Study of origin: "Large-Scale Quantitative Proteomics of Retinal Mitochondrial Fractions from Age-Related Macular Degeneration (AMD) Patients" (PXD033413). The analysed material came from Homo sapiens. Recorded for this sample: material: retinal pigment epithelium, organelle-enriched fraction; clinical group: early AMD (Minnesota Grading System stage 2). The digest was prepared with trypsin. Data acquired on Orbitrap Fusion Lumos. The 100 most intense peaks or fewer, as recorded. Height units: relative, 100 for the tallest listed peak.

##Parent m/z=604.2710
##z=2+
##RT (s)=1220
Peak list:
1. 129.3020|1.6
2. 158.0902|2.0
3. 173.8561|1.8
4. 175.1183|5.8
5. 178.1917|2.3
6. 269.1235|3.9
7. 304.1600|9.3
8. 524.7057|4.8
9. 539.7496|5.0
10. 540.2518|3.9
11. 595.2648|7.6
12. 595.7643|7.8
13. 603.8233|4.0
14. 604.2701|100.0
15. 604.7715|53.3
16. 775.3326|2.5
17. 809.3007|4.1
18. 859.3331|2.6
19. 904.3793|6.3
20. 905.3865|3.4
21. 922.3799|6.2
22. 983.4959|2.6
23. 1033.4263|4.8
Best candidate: ERIC(cam)SEEER
Est. probability: 0.99
Other candidates: none found
Formula: C46H78N16O20S
Error: -2.0 ppm
Matched intensity: 92%
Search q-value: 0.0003
Source protein: MICOS complex subunit MIC19 (CHCHD3, Q9NX63)
Taxon: Homo sapiens
Observed mass: 1206.527 Da
Peak annotations:
p++	604.2701
p++ isotope	604.7715
y2+	304.1600
p-NH3++	595.7643
p-H2O++	595.2648
b7+	904.3793
y7+	922.3799
y1+	175.1183
y8++	539.7496
b8+	1033.4263
y6+	809.3007
y8++ isotope	540.2518
b2-NH3+	269.1235
b7+ isotope	905.3865
b6+	775.3326
y1-NH3+	158.0902